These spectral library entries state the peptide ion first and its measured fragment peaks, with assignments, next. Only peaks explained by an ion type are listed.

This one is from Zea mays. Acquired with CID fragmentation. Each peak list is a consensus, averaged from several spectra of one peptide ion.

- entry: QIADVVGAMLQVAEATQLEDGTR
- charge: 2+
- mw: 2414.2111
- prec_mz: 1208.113
333.184  448 y3+
411.180  293 b4-NH3+
448.207  345 y4+
527.274  810 b5+
577.250  575 y5+
609.317  376 b6-NH3+
626.341  999 b6+
683.363  299 b7+
690.332  584 y6+
754.399  771 b8+
818.385  529 y7+
885.437  907 b9+
919.434  712 y8+
981.498  297 b10-NH3+
990.470  470 y9+
1119.515  426 y10+
1126.574  372 b11+
1190.548  705 y11+
1199.094  534 precursor-H2O++
1225.644  302 b12+
1289.610  300 y12+
//
Est. probability: 99%

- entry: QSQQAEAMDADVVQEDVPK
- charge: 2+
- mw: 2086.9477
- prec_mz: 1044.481
244.161  157 y2+
455.182  603 b4-NH3+
458.255  135 y4+
526.218  689 b5-NH3+
587.297  337 y5+
655.257  983 b6-NH3+
715.352  425 y6+
726.294  999 b7-NH3+
814.415  637 y7+
857.337  300 b8-NH3+
971.433  67 y18-H2O++
1028.513  207 y9+
1035.456  250 precursor-H2O++
1099.549  298 y10+
1214.583  352 y11+
1215.569  114 y11+ M+1
1345.620  161 y12+
1346.618  194 y12+ M+1
1356.560  115 b13-NH3+
1416.649  136 y13+
//
Est. probability: 99%